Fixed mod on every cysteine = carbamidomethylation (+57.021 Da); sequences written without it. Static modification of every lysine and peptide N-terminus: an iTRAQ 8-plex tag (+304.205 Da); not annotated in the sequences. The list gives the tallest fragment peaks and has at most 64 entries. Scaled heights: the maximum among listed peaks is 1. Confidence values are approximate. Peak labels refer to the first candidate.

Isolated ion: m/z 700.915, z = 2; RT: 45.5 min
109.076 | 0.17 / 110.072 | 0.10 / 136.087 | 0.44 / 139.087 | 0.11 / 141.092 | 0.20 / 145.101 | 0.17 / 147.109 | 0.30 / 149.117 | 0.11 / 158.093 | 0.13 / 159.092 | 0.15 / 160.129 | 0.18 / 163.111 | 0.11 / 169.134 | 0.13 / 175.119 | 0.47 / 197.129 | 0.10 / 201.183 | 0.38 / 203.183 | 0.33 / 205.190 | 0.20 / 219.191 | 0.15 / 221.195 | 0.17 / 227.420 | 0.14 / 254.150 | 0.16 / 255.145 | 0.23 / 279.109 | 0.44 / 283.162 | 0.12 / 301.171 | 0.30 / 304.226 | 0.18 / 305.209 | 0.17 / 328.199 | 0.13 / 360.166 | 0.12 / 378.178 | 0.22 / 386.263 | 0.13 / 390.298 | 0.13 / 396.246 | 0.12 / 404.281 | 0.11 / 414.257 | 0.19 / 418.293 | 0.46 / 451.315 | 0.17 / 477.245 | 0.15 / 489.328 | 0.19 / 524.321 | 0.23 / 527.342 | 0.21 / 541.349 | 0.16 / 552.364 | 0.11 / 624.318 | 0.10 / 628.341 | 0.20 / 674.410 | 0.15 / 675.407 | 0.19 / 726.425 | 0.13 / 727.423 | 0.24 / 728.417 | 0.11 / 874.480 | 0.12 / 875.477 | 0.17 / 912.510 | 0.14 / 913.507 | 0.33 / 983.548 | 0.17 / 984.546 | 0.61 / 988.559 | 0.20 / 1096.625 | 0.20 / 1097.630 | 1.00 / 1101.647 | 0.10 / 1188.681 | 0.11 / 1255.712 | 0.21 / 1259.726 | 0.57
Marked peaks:
175.119	y1
541.349	y5
726.425	y7
912.510	y8
983.548	y9
418.293	b1
489.328	b2
675.407	b3
158.093	y1-NH3
328.199	y3-NH3
524.321	y5-NH3
1096.625	b8-NH3
390.298	a1
254.150	internal PVG
159.092	immonium W
Ranked matches:
1. LAWGQPVGLR | 0.98
Mods: only the fixed ones | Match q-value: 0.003 | Neutral mass: 1399.815 Da | Order taken from the database: G4-Q5, P6-L9

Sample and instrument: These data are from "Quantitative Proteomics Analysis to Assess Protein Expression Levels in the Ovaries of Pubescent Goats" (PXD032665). Sample source (organism): Capra hircus. Conditions of this sample: strain: Anhui white goat; material: ovary; itraq mix: prepubertal and pubertal ovaries. The proteins were cleaved with trypsin. Which instrument? Q Exactive HF.